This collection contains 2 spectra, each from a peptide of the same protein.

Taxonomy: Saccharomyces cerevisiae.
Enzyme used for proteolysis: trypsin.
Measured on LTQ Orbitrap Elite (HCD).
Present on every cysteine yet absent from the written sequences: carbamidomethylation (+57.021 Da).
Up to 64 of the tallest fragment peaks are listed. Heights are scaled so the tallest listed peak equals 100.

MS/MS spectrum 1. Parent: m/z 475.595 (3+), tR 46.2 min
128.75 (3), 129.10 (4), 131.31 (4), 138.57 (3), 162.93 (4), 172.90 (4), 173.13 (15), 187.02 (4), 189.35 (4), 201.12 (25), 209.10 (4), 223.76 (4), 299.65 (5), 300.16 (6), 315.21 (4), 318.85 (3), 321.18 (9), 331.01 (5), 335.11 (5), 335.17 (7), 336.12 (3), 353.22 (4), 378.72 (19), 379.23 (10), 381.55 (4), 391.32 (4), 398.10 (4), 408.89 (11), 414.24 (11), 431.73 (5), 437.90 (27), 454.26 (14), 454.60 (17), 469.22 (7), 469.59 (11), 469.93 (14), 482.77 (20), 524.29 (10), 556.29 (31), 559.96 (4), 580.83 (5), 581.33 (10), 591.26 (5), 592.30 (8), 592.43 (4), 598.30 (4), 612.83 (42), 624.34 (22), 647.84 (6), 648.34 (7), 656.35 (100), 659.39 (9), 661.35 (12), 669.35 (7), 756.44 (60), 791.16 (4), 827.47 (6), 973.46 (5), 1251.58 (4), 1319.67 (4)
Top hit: LSIM[+15.9949]HAPSARPTK
Assignment confidence: confident, 99%
Annotation: 659.39 -> y6 | 756.44 -> y7 | 378.72 -> y7 2+ | 827.47 -> y8 | 414.24 -> y8 2+ | 482.77 -> y9 2+ | 556.29 -> y10 2+ | 612.83 -> y11 2+ | 408.89 -> y11 3+ | 656.35 -> y12 2+ | 437.90 -> y12 3+ | 201.12 -> b2 | 598.30 -> b5 | 299.65 -> b5 2+ | 669.35 -> b6 | 335.17 -> b6 2+ | 129.10 -> y1-H2O | 524.29 -> y10-CH4SO 2+ | 580.83 -> y11-CH4SO 2+ | 624.34 -> y12-CH4SO 2+ | 647.84 -> y12-NH3 2+ | 173.13 -> a2 | 454.26 -> precursor-CH4SO 3+ | 469.59 -> precursor-H2O 3+ | 469.93 -> precursor-NH3 3+ | 209.10 -> HA internal | 469.22 -> IM[+15.9949]HA internal | 454.60 -> precursor-CH4SO 3+ iso1 | 648.34 -> y12-NH3 2+ iso1

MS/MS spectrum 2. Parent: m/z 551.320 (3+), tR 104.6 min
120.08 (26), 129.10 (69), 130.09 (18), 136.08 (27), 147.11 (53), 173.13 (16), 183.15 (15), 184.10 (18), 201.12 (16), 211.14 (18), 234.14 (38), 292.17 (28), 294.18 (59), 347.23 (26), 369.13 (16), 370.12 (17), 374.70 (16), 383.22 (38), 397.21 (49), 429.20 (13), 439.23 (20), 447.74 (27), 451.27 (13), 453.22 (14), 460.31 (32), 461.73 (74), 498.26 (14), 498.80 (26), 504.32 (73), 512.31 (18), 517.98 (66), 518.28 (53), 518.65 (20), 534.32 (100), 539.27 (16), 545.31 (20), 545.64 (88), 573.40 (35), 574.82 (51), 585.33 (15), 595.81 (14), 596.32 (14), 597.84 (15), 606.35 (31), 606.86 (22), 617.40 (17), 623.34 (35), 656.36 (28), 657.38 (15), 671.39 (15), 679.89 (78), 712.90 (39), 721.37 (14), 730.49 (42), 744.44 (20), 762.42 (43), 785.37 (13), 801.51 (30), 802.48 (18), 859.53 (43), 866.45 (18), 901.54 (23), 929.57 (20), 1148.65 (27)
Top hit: KVK[+100.0160]EAHELIPLFK
Assignment confidence: confident, 98%
Annotation: 147.11 -> y1 | 294.18 -> y2 | 504.32 -> y4 | 617.40 -> y5 | 730.49 -> y6 | 859.53 -> y7 | 498.80 -> y8 2+ | 534.32 -> y9 2+ | 712.90 -> y11 2+ | 762.42 -> y12 2+ | 585.33 -> b4 | 656.36 -> b5 | 397.21 -> b6 2+ | 461.73 -> b7 2+ | 518.28 -> b8 2+ | 1148.65 -> b9 | 574.82 -> b9 2+ | 623.34 -> b10 2+ | 679.89 -> b11 2+ | 129.10 -> y1-H2O | 130.09 -> y1-NH3 | 211.14 -> b2-NH3 | 453.22 -> b7-NH3 2+ | 671.39 -> b11-NH3 2+ | 545.31 -> precursor-H2O 3+ | 545.64 -> precursor-NH3 3+ | 120.08 -> imm(F)

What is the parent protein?
Acetyl-CoA hydrolase (ACH1, P32316).

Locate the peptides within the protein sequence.
KVKEAHELIPLFK (19-31), LSIMHAPSARPTK (406-418).

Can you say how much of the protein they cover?
26 of 526 residues covered (5%).